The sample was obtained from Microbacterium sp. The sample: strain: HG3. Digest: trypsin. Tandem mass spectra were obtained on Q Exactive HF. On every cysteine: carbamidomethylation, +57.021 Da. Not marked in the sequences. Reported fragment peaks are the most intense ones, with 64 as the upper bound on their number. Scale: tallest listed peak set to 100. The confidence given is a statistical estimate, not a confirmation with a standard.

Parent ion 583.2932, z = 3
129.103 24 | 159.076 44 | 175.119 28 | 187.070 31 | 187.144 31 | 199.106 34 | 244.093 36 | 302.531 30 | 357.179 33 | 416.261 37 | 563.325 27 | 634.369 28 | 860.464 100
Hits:
1. GETLDQLMPEAFAAVR (probable)
Precursor error: -1.9 ppm
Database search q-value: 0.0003
Observed mass: 1746.858 Da
Identified fragments: y1+ at 175.119, y4+ at 416.261, y5+ at 563.325, y6+ at 634.369, y8+ at 860.464, b2+ at 187.070, a2+ at 159.076, internal DQ at 244.093, internal LDQ at 357.179